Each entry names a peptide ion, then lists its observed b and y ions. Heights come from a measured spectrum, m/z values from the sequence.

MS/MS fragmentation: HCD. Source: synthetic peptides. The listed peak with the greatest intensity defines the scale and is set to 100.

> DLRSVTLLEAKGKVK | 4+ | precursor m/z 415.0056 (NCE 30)
147.113 18 y1
193.113 2 b3++
229.118 8 b2
236.629 3 b4++
246.181 6 y2
280.200 2 y5++
286.164 1 b5++
291.524 4 y8+++
315.719 17 y6++
329.218 4 y9+++
336.687 12 b6++
362.901 5 y10+++
380.240 17 y7++
385.219 11 b3
393.229 1 b7++
409.575 2 b11+++
431.298 18 y4
436.782 100 y8++
449.771 1 b8++
472.251 33 b4
476.968 23 y13+++
493.324 59 y9++
504.303 1 b14+++
514.663 6 y14+++
543.848 69 y10++
559.393 9 y5
571.320 36 b5
593.382 2 y11++
630.430 20 y6
672.367 18 b6
759.472 20 y7
785.452 5 b7
872.556 12 y8

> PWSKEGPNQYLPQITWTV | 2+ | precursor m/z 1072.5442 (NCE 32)
219.134 17 y2
284.139 23 b2
371.171 12 b3
405.213 18 y3
499.266 22 b4
628.309 23 b5
650.820 7 b11++
685.330 7 b6
763.375 23 b13++
819.917 7 b14++
844.456 41 y7
896.426 9 b8
1024.485 10 b9
1187.548 31 b10
1300.632 100 b11

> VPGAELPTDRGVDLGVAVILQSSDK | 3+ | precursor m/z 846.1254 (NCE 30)
147.113 9 y1
197.128 16 b2
254.150 9 b3
262.140 5 y2
325.187 10 b4
349.172 7 y3
436.204 20 y4
454.230 12 b5
547.285 1 b11++
564.262 16 y5
567.314 14 b6
596.820 2 b12++
654.333 10 b13++
677.346 29 y6
710.875 4 b14++
739.386 22 b15++
788.920 8 b16++
790.430 28 y7
824.439 26 b17++
828.968 10 y16++
873.973 6 b18++
886.481 2 y17++
889.499 19 y8
930.515 4 b19++
937.005 4 y18++
960.536 28 y9
985.531 100 y19++
1042.073 24 y20++
1059.604 4 y10
1106.595 17 y21++
1116.626 13 y11
1142.113 12 y22++
1170.624 51 y23++
1219.150 12 y24++
1229.710 11 y12
1307.659 2 b13
1477.765 2 b15
1500.827 2 y15

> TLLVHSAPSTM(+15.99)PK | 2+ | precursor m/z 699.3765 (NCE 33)
147.113 7 y1
215.139 100 b2
244.166 54 y2
328.223 88 b3
391.201 7 y3
427.292 13 b4
486.234 73 y9++
492.249 4 y4
504.280 4 b10++
535.769 18 y10++
564.350 21 b5
577.797 1 b11++
579.281 3 y5
592.311 16 y11++
648.853 4 y12++
651.382 12 b6
676.333 47 y6
722.420 14 b7
747.371 26 y7
834.403 67 y8
906.504 1 b9
971.461 53 y9
1007.552 6 b10
1070.530 13 y10
1154.587 6 b11
1183.614 5 y11

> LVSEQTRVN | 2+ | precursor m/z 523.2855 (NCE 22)
133.061 6 y1
213.160 41 b2
232.129 4 y2
300.192 5 b3
309.172 1 y5++
373.693 1 y6++
388.230 4 y3
407.725 3 b7++
417.209 16 y7++
429.234 3 b4
457.259 6 b8++
466.743 4 y8++
489.278 8 y4
557.293 3 b5
617.337 12 y5
658.341 1 b6
746.379 7 y6
814.442 6 b7
833.411 100 y7
913.510 7 b8
932.480 4 y8

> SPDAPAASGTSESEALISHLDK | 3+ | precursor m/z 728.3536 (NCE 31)
147.113 24 y1
185.092 28 b2
262.140 10 y2
300.119 100 b3
300.161 4 y5++
371.156 71 b4
375.224 13 y3
413.245 3 y7++
448.764 6 y8++
512.283 18 y4
513.285 5 y9++
539.246 8 b6
599.315 55 y5
610.283 15 b7
621.322 5 y11++
697.315 8 b8
712.399 43 y6
743.873 5 y14++
754.337 11 b9
787.389 13 y15++
822.907 8 y16++
825.483 28 y7
855.384 9 b10
858.426 16 y17++
896.520 27 y8
906.952 94 y18++
942.471 13 y19++
1025.563 16 y9
1112.595 20 y10
1241.637 7 y11
1328.669 9 y12
1358.571 6 b15
1573.770 5 y15

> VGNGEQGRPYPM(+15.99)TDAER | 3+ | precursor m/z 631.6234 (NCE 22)
157.097 7 b2
175.119 2 y1
271.140 8 b3
328.162 4 b4
375.199 3 y3
399.696 4 b8++
418.184 23 y7++
448.223 1 b9++
457.204 6 b5
490.226 1 y4
529.754 10 b10++
548.242 8 y9++
578.281 1 b11++
585.263 4 b6
591.273 3 y5
626.293 100 y10++
642.284 1 b7
651.798 2 b12++
654.804 39 y11++
702.322 1 b13++
718.833 47 y12++
738.309 2 y6
759.836 1 b14++
783.354 15 y13++
798.385 4 b8
811.865 36 y14++
835.361 11 y7
859.876 1 b16++
868.886 18 y15++
897.397 38 y16++
998.425 1 y8
1058.501 6 b10
1095.478 3 y9

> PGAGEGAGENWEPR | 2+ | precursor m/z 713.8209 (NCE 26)
155.081 23 b2
175.119 6 y1
226.119 29 b3
272.172 93 y2
283.140 15 b4
401.214 19 y3
412.183 49 b5
469.204 7 b6
540.241 21 b7
587.294 8 y4
597.263 2 b8
601.265 6 y11++
636.784 7 y12++
665.295 11 y13++
701.337 26 y5
726.305 13 b9
830.379 9 y6
840.348 6 b10
887.401 62 y7
958.438 21 y8
1015.459 100 y9
1026.427 8 b11
1144.502 18 y10
1155.470 38 b12
1201.523 30 y11
1272.560 17 y12
1329.582 18 y13